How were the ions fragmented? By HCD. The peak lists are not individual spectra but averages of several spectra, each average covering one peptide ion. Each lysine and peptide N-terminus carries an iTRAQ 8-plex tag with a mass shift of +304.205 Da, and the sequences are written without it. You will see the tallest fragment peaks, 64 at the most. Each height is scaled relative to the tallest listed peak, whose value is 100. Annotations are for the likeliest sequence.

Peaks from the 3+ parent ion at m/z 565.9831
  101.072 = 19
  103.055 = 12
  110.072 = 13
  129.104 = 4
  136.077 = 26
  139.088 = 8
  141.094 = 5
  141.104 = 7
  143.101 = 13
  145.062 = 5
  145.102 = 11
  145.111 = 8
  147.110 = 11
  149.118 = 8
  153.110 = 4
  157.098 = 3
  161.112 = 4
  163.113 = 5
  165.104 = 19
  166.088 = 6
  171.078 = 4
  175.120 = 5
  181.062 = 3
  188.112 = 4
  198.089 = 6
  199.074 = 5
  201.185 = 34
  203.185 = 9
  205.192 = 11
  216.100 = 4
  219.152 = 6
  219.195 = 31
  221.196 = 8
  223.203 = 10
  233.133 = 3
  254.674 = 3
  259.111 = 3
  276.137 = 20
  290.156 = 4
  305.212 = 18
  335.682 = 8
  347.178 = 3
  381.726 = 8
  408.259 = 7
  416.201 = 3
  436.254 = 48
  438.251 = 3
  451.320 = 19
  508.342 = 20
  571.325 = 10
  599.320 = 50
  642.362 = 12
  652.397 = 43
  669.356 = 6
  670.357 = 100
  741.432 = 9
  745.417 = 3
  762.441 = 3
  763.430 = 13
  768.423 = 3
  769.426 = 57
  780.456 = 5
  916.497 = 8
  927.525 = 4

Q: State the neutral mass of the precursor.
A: 1694.927 Da, where the mass equals 3 times (m/z − 1.00728).

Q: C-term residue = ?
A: K = lysine.

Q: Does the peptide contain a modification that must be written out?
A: Negative.

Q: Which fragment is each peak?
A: 451.320 is y1; 508.342 is y2; 254.674 is y2++; 652.397 is y4; 780.456 is y5; 927.525 is y6; 436.254 is b1; 599.320 is b2; 670.357 is b3; 769.426 is b4; 916.497 is b5; 762.441 is y5-H2O; 763.430 is y5-NH3; 381.726 is y5-H2O++; 408.259 is a1; 571.325 is a2; 642.362 is a3; 741.432 is a4; 145.062 is int SG; 198.089 is int QS-H2O; 216.100 is int QS; 276.137 is int FQ; 101.072 is imm Q; 136.077 is imm Y; 305.212 is whole tag

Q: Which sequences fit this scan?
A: MYAVFQSGGK
Confidence: 99%

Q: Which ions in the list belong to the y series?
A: y1, y2, y4, y5 and y6.

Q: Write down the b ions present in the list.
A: b1, b2, b3, b4 and b5.